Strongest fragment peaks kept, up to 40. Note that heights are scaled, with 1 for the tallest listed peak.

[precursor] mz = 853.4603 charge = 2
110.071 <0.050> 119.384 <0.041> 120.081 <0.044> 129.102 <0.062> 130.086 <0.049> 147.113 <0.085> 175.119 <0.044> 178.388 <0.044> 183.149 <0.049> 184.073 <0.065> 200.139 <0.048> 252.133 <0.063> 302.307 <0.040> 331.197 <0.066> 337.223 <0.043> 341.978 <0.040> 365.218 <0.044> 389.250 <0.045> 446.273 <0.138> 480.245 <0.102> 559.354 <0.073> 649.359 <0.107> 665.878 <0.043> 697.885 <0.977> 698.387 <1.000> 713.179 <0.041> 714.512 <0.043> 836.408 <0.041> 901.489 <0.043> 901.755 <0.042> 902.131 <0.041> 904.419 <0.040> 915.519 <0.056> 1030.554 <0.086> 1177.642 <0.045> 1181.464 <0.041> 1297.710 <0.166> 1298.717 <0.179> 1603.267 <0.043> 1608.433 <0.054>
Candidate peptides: {"(-17.03)-QSLPPGLDVQEIGK(+114.04)K": "confident"}
Formula: C75H124N20O25 | Calculated monoisotopic mass: 1704.9046 Da | Error: +0.8 ppm | Intensity explained: 75% | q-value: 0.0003 | Protein's organism: Phaffia rhodozyma | Order not fixed by the main ion series: Q1-L3, P5-L7, V9-E11
Peak assignments:
698.387: y12(2+) isotope
697.885: y12(2+)
1298.717: y11 isotope
1297.710: y11
446.273: y3
649.359: y11(2+)
480.245: int PPGLD
1030.554: y8
147.113: y1
559.354: y4
252.133: int PPG
129.102: y1-18
915.519: y7
130.086: y1-17
389.250: y2
365.218: int LPPG

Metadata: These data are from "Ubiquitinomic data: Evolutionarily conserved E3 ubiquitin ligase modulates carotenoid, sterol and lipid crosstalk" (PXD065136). The biological material was derived from Phaffia rhodozyma. Experimental condition: strain: CBS 6938; material: cells; time: 12 h culture; extract: K-ε-GG ubiquitin remnant peptide enrichment. Cleaved with trypsin. Peptides were fragmented with HCD and the spectra were recorded on Q Exactive HF-X.